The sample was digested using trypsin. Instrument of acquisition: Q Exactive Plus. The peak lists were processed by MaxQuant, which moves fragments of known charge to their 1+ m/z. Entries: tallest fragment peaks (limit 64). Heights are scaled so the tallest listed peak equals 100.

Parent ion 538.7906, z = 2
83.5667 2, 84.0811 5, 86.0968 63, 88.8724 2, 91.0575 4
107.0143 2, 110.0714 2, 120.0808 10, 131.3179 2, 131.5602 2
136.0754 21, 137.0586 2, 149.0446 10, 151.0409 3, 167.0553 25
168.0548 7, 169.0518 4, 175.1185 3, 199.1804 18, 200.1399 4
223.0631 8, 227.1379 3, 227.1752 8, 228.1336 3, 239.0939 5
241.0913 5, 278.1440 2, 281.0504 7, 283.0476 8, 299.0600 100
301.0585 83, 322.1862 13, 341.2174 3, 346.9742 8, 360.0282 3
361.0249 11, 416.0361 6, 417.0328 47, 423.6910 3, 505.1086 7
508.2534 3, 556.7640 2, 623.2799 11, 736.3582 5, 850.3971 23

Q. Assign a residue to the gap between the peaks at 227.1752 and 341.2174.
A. A gap of 114.0422 fits asparagine (N), residue mass 114.0429.

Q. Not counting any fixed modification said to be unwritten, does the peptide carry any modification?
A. Modifications to report: none.

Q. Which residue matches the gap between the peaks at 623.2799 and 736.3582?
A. Measured gap 113.0783 versus residue mass 113.0841: a match to leucine or isoleucine (L/I).

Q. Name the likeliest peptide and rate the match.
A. ILNIDADFR
Confidence: 0.99

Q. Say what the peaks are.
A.
- imm(L/I), 86.0968
- y7+, 850.3971
- a2+, 199.1804
- y2+, 322.1862
- y5+, 623.2799
- imm(F), 120.0808
- b2+, 227.1752
- y6+, 736.3582
- y1+, 175.1185
- y4+, 508.2534
- b3+, 341.2174

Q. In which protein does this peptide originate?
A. Candidate alpha-L-fucosidase Glycoside hydrolase family 95 (Fjoh_3112, A5FF87), residues 571 to 579.

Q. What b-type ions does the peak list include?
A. b2 and b3.

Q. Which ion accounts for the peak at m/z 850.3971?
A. The peak at m/z 850.3971 is assigned to y7+, which represents the last 7 residues (NIDADFR), charge 1+.

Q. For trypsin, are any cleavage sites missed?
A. Missed sites: 0.